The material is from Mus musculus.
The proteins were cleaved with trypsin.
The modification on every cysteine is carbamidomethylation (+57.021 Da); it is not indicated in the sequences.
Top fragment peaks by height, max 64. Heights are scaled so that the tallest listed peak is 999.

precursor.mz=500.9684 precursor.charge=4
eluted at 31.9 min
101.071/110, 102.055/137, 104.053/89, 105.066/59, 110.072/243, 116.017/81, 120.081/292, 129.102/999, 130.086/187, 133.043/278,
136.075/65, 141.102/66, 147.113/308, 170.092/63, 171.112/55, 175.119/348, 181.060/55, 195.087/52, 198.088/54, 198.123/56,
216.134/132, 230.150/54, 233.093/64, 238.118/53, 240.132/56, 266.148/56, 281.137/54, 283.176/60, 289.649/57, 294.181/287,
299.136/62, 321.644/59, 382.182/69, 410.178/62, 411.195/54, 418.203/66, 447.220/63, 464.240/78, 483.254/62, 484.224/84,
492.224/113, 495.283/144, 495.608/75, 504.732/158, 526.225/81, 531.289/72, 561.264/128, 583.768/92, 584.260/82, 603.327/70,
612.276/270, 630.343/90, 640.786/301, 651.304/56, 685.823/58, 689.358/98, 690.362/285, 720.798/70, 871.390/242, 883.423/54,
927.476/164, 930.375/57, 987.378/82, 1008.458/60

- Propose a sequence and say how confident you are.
  1. SKGSSNCGGGTHGYNNEFK: high, 99%

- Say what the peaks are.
  imm(E) = 102.055, imm(H) = 110.072, imm(F) = 120.081, y1-H2O+ = 129.102, y1-NH3+ = 130.086, imm(C(cam)) = 133.043, imm(Y) = 136.075, y1+ = 147.113, b2-H2O+ = 198.123, b2+ = 216.134, b6++ = 281.137, y2+ = 294.181, b5+ = 447.220, y8++ = 504.732, b6+ = 561.264, y10++ = 583.768, y11++ = 612.276, y12++ = 640.786, y5+ = 651.304, y13++ = 720.798, y7+ = 871.390, y8+ = 1008.458

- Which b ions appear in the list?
  b2, b5 and b6.

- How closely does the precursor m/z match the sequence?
  Compared with the calculated m/z (500.9683), the error amounts to +0.1 ppm.